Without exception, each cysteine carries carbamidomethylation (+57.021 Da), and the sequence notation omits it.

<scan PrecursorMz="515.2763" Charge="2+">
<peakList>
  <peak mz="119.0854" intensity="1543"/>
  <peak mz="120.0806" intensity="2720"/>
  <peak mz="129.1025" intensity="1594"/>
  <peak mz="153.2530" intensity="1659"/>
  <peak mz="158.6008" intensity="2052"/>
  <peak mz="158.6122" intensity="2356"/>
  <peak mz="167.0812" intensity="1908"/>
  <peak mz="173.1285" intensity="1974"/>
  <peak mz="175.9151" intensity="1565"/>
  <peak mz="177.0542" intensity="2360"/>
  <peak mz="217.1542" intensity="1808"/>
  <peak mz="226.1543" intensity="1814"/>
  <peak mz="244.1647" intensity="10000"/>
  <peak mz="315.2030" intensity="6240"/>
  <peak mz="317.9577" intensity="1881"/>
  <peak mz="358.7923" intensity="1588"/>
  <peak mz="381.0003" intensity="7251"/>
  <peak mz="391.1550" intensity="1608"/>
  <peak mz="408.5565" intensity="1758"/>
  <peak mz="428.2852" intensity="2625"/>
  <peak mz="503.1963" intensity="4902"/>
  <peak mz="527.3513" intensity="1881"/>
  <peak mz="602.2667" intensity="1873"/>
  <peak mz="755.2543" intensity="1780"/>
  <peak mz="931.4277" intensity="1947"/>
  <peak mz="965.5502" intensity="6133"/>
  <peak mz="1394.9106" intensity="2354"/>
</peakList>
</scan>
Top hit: [Gln->pyro-Glu]-QMIM[Oxidation]VLAPK [favoured]; else [Gln->pyro-Glu]-QM[Oxidation]IMVLAPK [outside chance]
Localization is not certain.
Protein match: Translation initiation factor IF-3 (infC, P0A709)
Location: 169-177
Protein's organism: Escherichia coli
Marked peaks (best match):
129.1025: y1-H2O
226.1543: y2-H2O
244.1647: y2
315.2030: y3
428.2852: y4
503.1963: b4
527.3513: y5
602.2667: b5

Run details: Sampled organism(s): Escherichia coli. The digestion used trypsin. Analysis was carried out on Q Exactive Plus. These are deconvoluted peaks, so an ion of higher charge, the precursor included, can appear at its 1+ m/z.